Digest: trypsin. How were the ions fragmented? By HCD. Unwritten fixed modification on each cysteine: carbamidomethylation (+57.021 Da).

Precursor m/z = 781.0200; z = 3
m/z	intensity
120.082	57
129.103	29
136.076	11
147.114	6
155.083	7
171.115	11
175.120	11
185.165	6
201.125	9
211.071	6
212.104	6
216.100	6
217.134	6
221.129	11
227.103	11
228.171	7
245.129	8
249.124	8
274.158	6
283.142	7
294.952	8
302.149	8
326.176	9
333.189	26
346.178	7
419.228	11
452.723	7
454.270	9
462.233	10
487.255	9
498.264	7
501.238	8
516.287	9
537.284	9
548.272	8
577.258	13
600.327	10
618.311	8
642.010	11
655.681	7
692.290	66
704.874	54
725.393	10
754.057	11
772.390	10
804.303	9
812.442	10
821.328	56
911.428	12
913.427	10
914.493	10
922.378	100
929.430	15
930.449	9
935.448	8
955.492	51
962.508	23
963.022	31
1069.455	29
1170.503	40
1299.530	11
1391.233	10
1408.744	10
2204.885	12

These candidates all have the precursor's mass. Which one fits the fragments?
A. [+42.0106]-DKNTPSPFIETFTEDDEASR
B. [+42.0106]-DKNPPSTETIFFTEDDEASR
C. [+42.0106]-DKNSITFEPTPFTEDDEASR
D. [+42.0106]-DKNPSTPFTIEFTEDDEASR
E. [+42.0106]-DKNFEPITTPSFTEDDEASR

Pick A, [+42.0106]-DKNTPSPFIETFTEDDEASR. Matching b and y ions: 12 for A, 10 for B, 8 for C, 10 for D and 8 for E.

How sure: secure
What each peak is: immonium F = 120.082 | y1 = 175.120 | int. NT = 216.100 | int. TF-CO = 221.129 | y2-NH3 = 245.129 | int. TF = 249.124 | y3 = 333.189 | y4 = 462.233 | int. PFIE = 487.255 | b4 = 501.238 | y5 = 577.258 | y6 = 692.290 | y7-NH3 = 804.303 | y7 = 821.328 | b8-H2O = 911.428 | y8 = 922.378 | b8 = 929.430 | y9 = 1069.455 | y10 = 1170.503 | y11 = 1299.530